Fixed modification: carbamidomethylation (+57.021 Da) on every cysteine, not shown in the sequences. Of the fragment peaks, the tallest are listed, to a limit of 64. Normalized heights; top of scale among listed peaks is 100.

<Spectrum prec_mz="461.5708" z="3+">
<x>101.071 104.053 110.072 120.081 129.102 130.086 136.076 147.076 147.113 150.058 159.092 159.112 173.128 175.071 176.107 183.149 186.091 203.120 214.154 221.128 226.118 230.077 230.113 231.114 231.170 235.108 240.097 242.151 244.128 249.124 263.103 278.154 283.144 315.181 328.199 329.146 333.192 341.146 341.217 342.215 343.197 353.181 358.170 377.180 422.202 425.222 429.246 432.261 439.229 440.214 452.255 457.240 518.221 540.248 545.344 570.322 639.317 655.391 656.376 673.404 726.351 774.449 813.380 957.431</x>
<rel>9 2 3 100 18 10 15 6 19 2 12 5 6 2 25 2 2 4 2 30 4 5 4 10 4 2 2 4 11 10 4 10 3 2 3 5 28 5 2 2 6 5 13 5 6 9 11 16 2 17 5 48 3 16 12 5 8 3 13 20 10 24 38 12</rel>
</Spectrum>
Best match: KDNVISSVDFMK
P(correct): 0.99
Molecular formula: C60H99N15O20S
Precursor error: -0.4 ppm
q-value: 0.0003
Organism: Nematostella vectensis
Neutral mass: 1381.691 Da
Residues whose order the peaks leave open: K1-D2
Peak identities: 104.053 = imm. M, 120.081 = imm. F, 129.102 = y1-H2O, 130.086 = y1-NH3, 147.076 = internal-SS-CO, 147.113 = y1, 175.071 = internal-SS, 226.118 = b2-H2O, 230.077 = internal-DN, 235.108 = internal-DF-CO, 244.128 = b2, 263.103 = internal-DF, 278.154 = y2, 329.146 = internal-DNV, 341.146 = b3-NH3, 358.170 = b3, 425.222 = y3, 429.246 = a4, 439.229 = b4-H2O, 440.214 = b4-NH3, 457.240 = b4, 540.248 = y4, 570.322 = b5, 639.317 = y5, 726.351 = y6, 813.380 = y7

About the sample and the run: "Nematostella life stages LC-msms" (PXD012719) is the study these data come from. The sample was prepared from Nematostella vectensis. enzyme=trypsin. The experiment used Q Exactive as its mass spectrometer. Fragments with a clear isotope pattern were recalculated as singly charged ions.